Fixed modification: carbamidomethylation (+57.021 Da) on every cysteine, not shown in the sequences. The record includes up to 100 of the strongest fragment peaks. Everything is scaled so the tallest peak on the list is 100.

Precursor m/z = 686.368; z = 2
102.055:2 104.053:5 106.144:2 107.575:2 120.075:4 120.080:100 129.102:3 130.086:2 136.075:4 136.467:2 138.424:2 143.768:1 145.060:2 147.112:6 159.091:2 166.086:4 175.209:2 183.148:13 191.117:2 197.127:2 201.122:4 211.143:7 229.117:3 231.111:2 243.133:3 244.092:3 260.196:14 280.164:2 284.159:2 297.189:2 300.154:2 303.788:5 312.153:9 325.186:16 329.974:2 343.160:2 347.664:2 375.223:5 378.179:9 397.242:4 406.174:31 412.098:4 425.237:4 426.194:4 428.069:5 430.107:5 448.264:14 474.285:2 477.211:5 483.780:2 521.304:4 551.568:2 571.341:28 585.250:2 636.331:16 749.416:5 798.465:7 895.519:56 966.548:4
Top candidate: [Gln->pyro-Glu]-QFFAPLNPVDIK [99%]
Modifications: cyclisation to pyroglutamate on the N-terminus
Calculated mass: 1370.7234 Da
Matched intensity: 81%
Cleavages seen: 8 of 11
Source protein: Heterogeneous nuclear ribonucleoprotein F-like isoform X1 (LOC116303941, A0A6P8IT77)
Position in protein: 341-352
Observed mass: 1370.721 Da
Annotation: 147.112 y(1); 260.196 y(2); 375.223 y(3); 474.285 y(4); 571.341 y(5); 798.465 y(7); 895.519 y(8); 448.264 y(8)^2+; 966.548 y(9); 483.780 y(9)^2+; 406.174 b(3); 477.211 b(4); 129.102 y(1)-H2O; 130.086 y(1)-NH3; 231.111 a(2); 378.179 a(3); 183.148 internal-PL-CO; 197.127 internal-PV; 201.122 internal-DI-CO; 211.143 internal-PL; 229.117 internal-DI; 312.153 internal-PVD; 325.186 internal-PLN; 425.237 internal-PVDI; 426.194 internal-NPVD; 521.304 internal-PLNPV; 636.331 internal-PLNPVD; 120.080 imm. F

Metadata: Species sampled: Actinia fragacea. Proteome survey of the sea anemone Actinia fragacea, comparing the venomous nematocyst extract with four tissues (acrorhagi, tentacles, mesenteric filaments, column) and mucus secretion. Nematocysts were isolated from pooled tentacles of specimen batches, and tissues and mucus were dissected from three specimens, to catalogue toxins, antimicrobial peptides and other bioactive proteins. Recorded for this sample: extract: SDT buffer protein extract, trypsin digest. Protein digestion was performed with trypsin. Which instrument and fragmentation? Q Exactive HF and HCD.